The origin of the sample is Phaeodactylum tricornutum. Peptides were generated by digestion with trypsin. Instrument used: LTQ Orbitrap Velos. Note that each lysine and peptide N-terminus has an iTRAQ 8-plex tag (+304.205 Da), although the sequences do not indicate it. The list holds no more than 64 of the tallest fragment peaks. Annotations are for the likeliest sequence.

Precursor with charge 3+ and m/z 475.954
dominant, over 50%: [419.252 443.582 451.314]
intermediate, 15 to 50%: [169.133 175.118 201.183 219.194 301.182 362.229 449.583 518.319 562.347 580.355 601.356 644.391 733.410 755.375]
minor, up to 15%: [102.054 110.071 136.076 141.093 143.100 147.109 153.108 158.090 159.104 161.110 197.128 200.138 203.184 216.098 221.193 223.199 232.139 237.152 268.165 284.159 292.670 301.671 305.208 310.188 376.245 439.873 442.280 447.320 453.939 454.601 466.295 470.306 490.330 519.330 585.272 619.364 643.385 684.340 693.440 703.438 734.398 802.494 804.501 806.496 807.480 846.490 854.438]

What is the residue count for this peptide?
7 residues in total.

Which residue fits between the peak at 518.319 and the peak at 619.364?
Between the peaks lies a gap of 101.045, matching threonine (T), for which the residue mass is 101.048.

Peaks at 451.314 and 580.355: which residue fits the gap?
A gap of 129.041 fits glutamate (E), residue mass 129.043.

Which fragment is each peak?
102.054: imm. E | 305.208: intact tag | 419.252: b1 | 451.314: y1 | 518.319: b2 | 562.347: y2-H2O | 580.355: y2 | 601.356: b3-H2O | 619.364: b3 | 693.440: y3 | 733.410: b4 | 807.480: y4 | 846.490: b5

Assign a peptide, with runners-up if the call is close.
1. NVTNLEK (0.99)

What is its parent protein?
Small ribosomal subunit protein uS10 domain-containing protein (PTTT1_LOCUS33164, A0A8J9X5R5), residues 30 to 36.

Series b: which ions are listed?
b1, b2, b3, b4 and b5.

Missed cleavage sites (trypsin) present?
No missed sites.